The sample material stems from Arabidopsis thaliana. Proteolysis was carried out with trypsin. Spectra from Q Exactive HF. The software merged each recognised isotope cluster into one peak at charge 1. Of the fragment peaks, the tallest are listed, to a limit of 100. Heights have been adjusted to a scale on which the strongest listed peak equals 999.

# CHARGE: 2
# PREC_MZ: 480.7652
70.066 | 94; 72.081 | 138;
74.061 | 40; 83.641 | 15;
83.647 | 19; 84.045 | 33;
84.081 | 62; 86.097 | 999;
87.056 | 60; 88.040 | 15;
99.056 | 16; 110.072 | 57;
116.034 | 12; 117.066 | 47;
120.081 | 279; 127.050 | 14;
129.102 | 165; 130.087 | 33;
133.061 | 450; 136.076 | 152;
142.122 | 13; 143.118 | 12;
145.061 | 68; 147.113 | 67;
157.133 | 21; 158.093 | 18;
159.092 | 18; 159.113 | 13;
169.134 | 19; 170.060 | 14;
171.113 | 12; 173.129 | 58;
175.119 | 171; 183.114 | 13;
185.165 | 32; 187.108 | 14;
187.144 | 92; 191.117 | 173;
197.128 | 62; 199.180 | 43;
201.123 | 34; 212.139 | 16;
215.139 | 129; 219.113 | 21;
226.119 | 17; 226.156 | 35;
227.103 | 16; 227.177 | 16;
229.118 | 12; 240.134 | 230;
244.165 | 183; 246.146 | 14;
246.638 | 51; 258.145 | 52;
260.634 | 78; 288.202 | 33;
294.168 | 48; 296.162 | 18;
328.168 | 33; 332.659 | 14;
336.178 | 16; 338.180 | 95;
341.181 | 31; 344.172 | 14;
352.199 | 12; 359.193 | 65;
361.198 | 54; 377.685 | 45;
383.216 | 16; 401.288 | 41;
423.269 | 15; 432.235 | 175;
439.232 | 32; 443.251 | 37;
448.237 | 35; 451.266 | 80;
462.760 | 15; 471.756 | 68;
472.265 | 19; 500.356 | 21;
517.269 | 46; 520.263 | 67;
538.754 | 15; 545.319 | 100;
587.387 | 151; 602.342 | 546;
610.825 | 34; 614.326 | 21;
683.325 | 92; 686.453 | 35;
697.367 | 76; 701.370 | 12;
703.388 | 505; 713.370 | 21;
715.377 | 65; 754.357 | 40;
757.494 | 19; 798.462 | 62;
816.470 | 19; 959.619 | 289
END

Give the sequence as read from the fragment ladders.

A neutral mass of 959.516 Da follows from the precursor at m/z 480.7652 with charge 2+.

Reading from the C-terminal end, the y series starts at water plus a proton (19.018):
y1 175.119: +156.101 = R
y2 361.198: +186.079 = W
y3 432.235: +71.037 = A
y4 545.319: +113.084 = L/I
y5 602.342: +57.023 = G
y6 703.388: +101.046 = T
y7 816.470: +113.082 = L/I
Intact peptide (MH+) less the final y ion: 144.05 = perhaps G + S (order unknown)

b ions read from the N-terminal end; the starting point is a proton (1.007):
b2 145.061: +144.054 = perhaps G + S (order unknown)
b3 258.145: +113.084 = L/I
b4 359.193: +101.048 = T

From these steps alone: (144.054 Da)LTGLAWR. L = Leu or Ile.

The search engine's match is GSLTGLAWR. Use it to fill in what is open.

144.054: GS, 144.053 by calculation
Total: 959.519 Da calculated, 959.516 Da from the precursor.

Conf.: 0.99
Fragment annotation:
imm(T): 74.061
imm(L/I): 86.097
a2: 117.066
b2-H2O: 127.050
internal GL-CO: 143.118
b2: 145.061
y1-NH3: 158.093
imm(W): 159.092
internal GL: 171.113
internal SL-CO: 173.129
y1: 175.119
internal SL-H2O: 183.114
internal LT-CO: 187.144
internal LT-H2O: 197.128
internal SL: 201.123
internal LT: 215.139
b3-H2O: 240.134
b3: 258.145
b4-H2O: 341.181
y2-NH3: 344.172
y6++: 352.199
b4: 359.193
y2: 361.198
y3: 432.235
y8-H2O++: 443.251
y4: 545.319
y5: 602.342
y6: 703.388
y7-H2O: 798.462
y7: 816.470